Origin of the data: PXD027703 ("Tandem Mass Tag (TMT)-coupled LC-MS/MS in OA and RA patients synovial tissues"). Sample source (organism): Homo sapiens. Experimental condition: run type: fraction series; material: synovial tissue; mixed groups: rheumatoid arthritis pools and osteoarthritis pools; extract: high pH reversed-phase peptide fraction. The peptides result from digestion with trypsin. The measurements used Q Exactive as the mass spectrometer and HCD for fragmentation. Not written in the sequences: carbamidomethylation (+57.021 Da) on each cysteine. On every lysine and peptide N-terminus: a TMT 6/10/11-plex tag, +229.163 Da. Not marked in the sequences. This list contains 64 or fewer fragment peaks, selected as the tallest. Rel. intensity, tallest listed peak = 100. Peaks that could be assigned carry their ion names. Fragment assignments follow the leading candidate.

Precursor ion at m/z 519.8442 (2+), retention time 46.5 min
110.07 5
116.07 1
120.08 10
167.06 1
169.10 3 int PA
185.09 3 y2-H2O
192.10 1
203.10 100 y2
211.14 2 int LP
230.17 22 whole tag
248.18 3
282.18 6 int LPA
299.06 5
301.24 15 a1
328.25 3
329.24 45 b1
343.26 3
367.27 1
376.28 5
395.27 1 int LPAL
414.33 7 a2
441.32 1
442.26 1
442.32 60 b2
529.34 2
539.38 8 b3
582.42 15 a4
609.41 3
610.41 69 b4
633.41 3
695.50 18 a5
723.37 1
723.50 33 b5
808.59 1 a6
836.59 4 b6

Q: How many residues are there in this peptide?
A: Number of residues: 8.

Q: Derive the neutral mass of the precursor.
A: 1037.674 Da; that is (m/z − 1.00728) times 2.

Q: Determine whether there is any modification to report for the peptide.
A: No, none to report.

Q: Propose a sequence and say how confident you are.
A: VLPALLPS, 0.99

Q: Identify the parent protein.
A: Fumarylacetoacetase (FAH, P16930), residues 412 to 419.

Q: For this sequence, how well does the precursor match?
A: theoretical_mz=519.8417; error=+4.9 ppm.